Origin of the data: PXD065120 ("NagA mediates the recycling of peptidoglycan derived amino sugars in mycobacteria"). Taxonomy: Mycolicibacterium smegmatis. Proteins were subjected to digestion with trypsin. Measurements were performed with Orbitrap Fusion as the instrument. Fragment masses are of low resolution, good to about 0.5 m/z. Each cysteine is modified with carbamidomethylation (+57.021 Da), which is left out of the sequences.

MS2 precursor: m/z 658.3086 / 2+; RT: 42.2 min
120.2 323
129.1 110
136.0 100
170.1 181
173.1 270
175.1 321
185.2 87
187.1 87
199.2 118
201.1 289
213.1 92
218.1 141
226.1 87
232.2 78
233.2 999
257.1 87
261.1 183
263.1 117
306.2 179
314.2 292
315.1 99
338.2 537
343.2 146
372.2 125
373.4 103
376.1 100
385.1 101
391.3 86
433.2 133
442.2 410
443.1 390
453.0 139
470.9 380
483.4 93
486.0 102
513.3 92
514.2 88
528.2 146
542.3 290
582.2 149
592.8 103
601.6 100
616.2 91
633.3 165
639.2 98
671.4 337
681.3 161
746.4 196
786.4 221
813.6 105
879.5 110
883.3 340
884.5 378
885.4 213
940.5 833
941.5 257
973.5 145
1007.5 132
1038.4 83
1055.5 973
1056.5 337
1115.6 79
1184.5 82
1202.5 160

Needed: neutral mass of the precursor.
First m/z − 1.00728, then × 2: 1314.603 Da.

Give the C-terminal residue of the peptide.
Arginine, symbol R.

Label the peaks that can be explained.
120.2 imm. F
175.1 y1
233.2 a2
261.1 b2
306.2 y2
376.1 b3
433.2 b4
442.2 y7++
470.9 y8++
528.2 y9++
542.3 y4
671.4 y5
786.4 y6
883.3 y7
940.5 y8
941.5 y8 13C
1055.5 y9
1056.5 y9 13C
1202.5 y10

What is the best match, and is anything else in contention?
#1 LFDGPDEVHMR | very strong

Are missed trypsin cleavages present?
Missed sites: 0.